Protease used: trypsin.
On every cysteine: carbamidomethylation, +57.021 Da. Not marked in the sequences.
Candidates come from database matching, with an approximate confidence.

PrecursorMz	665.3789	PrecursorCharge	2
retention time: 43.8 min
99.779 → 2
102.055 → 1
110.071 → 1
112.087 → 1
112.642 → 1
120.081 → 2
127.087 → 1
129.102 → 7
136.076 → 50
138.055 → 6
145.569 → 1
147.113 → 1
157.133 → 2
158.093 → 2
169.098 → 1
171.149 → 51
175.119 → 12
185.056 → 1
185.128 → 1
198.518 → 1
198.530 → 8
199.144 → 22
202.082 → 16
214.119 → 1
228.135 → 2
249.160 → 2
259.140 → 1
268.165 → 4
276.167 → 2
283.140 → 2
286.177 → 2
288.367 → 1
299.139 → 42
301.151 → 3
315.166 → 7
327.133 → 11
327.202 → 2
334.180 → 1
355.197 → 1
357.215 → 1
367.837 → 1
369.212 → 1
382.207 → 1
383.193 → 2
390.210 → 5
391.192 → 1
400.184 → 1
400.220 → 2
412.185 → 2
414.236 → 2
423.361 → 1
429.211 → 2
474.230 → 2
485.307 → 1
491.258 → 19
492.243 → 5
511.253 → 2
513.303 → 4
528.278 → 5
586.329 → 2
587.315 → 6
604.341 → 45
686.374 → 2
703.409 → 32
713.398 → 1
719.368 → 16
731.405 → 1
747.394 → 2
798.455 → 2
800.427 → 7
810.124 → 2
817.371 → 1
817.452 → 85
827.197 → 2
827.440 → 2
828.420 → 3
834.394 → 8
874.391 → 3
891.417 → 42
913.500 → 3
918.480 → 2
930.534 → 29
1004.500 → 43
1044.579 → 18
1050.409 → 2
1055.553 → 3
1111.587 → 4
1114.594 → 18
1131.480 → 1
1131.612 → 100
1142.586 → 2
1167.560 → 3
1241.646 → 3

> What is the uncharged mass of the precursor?
Neutral mass = 2 × (m/z − 1.00728) = 1328.743 Da.

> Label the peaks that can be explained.
* 175.119 = y1
* 276.167 = y2
* 390.210 = y3
* 491.258 = y4
* 604.341 = y5
* 703.409 = y6
* 817.452 = y7
* 930.534 = y8
* 1044.579 = y9
* 1131.612 = y10
* 199.144 = b2
* 286.177 = b3
* 400.220 = b4
* 513.303 = b5
* 158.093 = y1-NH3
* 259.140 = y2-NH3
* 474.230 = y4-NH3
* 586.329 = y5-H2O
* 587.315 = y5-NH3
* 800.427 = y7-NH3
* 1114.594 = y10-NH3
* 268.165 = b3-H2O
* 382.207 = b4-H2O
* 383.193 = b4-NH3
* 171.149 = a2
* 485.307 = a5
* 202.082 = int. SN
* 214.119 = int. NV
* 228.135 = int. NL
* 283.140 = int. VSN-H2O
* 301.151 = int. VSN
* 315.166 = int. SNL
* 327.202 = int. LNV
* 414.236 = int. VSNL
* 429.211 = int. SNLN
* 112.087 = imm R-NH3

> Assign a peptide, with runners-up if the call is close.
1) VVSNLNVLTNTR [confident]
Likely also present: YYLGDNLTSER (2+), giving b2 327.133, y3 391.192, y4 492.243, y6 719.368, y7 834.394, y8 891.417, y9 1004.500, y10 1167.560